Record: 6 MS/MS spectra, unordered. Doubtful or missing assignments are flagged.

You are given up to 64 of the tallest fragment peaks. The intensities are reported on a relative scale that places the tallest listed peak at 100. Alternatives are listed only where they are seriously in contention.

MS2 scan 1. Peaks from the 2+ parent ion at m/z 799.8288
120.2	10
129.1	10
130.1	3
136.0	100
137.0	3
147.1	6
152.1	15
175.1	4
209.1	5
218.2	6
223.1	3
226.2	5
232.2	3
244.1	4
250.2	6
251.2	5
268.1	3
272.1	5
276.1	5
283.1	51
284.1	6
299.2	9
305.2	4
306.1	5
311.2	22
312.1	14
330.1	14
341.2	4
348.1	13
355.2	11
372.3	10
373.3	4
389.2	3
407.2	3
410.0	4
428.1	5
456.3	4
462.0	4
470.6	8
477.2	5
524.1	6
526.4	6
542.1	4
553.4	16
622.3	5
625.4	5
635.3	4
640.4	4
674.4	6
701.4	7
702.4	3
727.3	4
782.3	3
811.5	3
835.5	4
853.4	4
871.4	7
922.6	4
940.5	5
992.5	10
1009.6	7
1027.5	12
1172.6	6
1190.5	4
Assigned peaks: 147.1: y(1), 218.2: y(2), 355.2: y(3), 553.4: y(5), 640.4: y(6), 727.3: y(7), 871.4: y(9), 311.2: b(2), 129.1: y(1)-H2O, 622.3: y(6)-H2O, 853.4: y(9)-H2O, 940.5: y(10)-H3PO4, 1027.5: y(11)-H3PO4, 1190.5: y(12)-H3PO4, 283.1: a(2), 136.0: immonium Y
Plausible peptides: {"FYYSS[Phospho]GSSSPTHAK": "likely, 80%", "FYYS[Phospho]SGSSSPTHAK": "long shot, 10%", "FYYSSGS[Phospho]SSPTHAK": "long shot, 5%"}
Source protein: Claudin-11 (Cldn11, Q60771); Location: 190-203; Neutral mass: 1597.643 Da

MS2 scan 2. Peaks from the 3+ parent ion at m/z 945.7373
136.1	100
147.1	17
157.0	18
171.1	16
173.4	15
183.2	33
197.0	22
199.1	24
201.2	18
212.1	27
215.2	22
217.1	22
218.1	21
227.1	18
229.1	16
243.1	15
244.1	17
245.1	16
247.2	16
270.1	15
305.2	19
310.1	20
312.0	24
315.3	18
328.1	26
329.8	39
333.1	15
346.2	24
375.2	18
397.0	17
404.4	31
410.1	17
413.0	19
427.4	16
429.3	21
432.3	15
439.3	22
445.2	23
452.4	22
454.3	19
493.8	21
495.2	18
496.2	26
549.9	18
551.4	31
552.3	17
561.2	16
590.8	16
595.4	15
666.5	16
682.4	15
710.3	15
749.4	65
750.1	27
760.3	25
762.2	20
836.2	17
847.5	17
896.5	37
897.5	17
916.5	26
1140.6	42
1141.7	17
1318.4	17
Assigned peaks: no ion series assigned
Plausible peptides: no peptide assigned
Neutral mass: 2834.190 Da

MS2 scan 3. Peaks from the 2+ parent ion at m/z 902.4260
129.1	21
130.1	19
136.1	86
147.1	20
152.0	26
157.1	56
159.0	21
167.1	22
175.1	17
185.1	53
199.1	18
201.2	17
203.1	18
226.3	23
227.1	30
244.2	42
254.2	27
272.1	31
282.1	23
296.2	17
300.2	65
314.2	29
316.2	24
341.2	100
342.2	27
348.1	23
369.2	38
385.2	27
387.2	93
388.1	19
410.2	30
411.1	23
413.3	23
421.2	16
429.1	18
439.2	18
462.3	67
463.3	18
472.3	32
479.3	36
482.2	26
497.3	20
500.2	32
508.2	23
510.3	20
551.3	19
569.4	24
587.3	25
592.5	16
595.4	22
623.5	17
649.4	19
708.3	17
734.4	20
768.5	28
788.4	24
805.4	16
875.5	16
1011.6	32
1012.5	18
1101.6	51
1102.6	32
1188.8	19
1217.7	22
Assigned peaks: 147.1: y(1), 244.2: y(2), 341.2: y(3), 508.2: y(4), 595.4: y(5), 708.3: y(6), 1217.7: y(11), 185.1: b(2), 272.1: b(3), 387.2: b(4), 500.2: b(5), 587.3: b(6), 129.1: y(1)-H2O, 227.1: y(2)-NH3, 410.2: y(4)-H3PO4, 497.3: y(5)-H3PO4, 167.1: b(2)-H2O, 254.2: b(3)-H2O, 369.2: b(4)-H2O, 482.2: b(5)-H2O, 569.4: b(6)-H2O, 157.1: a(2), 472.3: a(5), 388.1: b(4) 13C
Plausible peptides: {"SPSDLSPESPVLSS[Phospho]PPK": "very likely, 90%", "SPSDLSPESPVLS[Phospho]SPPK": "long shot, 5%"}
Formula: C75H123N18O31P; Bond coverage: 11 of 16; Source protein: Stathmin-3 (Stmn3, O70166); Location: 60-76; Neutral mass: 1802.837 Da

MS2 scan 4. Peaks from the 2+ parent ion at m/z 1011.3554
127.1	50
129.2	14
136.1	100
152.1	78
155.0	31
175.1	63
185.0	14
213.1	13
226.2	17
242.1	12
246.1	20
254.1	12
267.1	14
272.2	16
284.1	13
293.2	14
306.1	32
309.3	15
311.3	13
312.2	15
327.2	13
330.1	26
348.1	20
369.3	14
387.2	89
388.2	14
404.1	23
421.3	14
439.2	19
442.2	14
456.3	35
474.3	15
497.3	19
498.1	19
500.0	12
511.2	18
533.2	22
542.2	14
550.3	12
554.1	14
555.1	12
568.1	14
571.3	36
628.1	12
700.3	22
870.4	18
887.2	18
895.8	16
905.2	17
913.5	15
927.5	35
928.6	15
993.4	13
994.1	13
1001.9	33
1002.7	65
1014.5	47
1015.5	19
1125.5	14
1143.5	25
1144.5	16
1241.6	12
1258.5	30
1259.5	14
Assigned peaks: 175.1: y(1), 387.2: y(3), 554.1: y(4), 1241.6: y(11), 155.0: b(2), 242.1: b(3), 272.2: y(2)-H2O, 456.3: y(4)-H3PO4, 571.3: y(5)-H3PO4, 700.3: y(6)-H3PO4, 870.4: y(8)-H3PO4, 927.5: y(9)-H3PO4, 1014.5: y(10)-H3PO4, 1143.5: y(11)-H3PO4, 1258.5: y(12)-H3PO4, 311.3: b(4)-H3PO4, 439.2: b(5)-H3PO4, 568.1: b(6)-H3PO4, 127.1: a(2), 1002.7: prec-H2O++, 388.2: y(3) 13C, 928.6: y(9)-H3PO4 13C, 1015.5: y(10)-H3PO4 13C, 1144.5: y(11)-H3PO4 13C, 1259.5: y(12)-H3PO4 13C
Plausible peptides: {"GPSS[Phospho]QEDESGGLEDS[Phospho]PDR": "very likely, 95%", "GPS[Phospho]SQEDESGGLEDS[Phospho]PDR": "long shot, 5%"}
Formula: C72H114N22O42P2; Bond coverage: 6 of 17; Source protein: Band 4.1-like protein 1 (Epb41l1, Q9Z2H5); Location: 663-680; Neutral mass: 2020.696 Da

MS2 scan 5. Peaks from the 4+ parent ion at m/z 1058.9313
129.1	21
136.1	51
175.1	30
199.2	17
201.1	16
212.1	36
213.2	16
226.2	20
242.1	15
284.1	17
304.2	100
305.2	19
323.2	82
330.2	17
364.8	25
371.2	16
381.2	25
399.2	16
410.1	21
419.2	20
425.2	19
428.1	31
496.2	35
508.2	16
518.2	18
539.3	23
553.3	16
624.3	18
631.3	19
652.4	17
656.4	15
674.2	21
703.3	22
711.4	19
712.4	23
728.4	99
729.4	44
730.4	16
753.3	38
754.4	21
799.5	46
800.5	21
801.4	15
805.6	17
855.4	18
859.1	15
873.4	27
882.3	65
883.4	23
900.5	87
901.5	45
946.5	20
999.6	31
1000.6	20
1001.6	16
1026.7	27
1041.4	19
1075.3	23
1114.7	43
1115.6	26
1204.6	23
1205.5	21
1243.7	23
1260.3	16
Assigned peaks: no ion series assigned
Plausible peptides: unassigned
Neutral mass: 4231.696 Da

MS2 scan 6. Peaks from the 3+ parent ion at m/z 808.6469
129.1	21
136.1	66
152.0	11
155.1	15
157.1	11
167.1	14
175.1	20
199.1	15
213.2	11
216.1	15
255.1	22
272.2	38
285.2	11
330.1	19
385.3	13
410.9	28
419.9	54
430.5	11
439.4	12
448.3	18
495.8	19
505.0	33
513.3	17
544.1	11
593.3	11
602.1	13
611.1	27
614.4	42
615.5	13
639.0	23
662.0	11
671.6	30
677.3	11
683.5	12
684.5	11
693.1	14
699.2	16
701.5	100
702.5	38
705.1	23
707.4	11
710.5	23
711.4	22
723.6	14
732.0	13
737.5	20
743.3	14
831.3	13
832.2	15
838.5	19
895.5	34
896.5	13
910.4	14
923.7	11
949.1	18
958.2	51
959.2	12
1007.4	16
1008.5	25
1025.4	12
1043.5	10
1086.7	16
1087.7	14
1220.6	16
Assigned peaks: 175.1: y(1), 272.2: y(2), 385.3: y(3), 513.3: y(4), 614.4: y(5), 701.5: y(6), 838.5: y(7), 419.9: y(7)++, 895.5: y(8), 448.3: y(8)++, 1008.5: y(9), 505.0: y(9)++, 1220.6: y(11), 611.1: y(11)++, 216.1: b(2), 157.1: y(1)-H2O, 255.1: y(2)-NH3, 723.6: y(13)-H3PO4++, 199.1: b(2)-NH3, 285.2: b(3)-H3PO4, 615.5: y(5) 13C, 702.5: y(6) 13C, 896.5: y(8) 13C
Plausible peptides: {"TNS[Phospho]S[Phospho]DSERS[Phospho]PDLGHSTQIPR": "likely, 65%", "TNSS[Phospho]DS[Phospho]ERS[Phospho]PDLGHSTQIPR": "long shot, 15%", "TNS[Phospho]SDS[Phospho]ERS[Phospho]PDLGHSTQIPR": "long shot, 10%", "TNS[Phospho]S[Phospho]DS[Phospho]ERSPDLGHSTQIPR": "long shot, 5%"}
Source protein: Phosphofurin acidic cluster sorting protein 1 (Pacs1, Q8K212); Location: 524-543; Neutral mass: 2422.919 Da

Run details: The sample was prepared from Mus musculus. Instrument | Orbitrap Fusion Lumos. Low-resolution MS/MS; allow 0.5 m/z on fragment masses.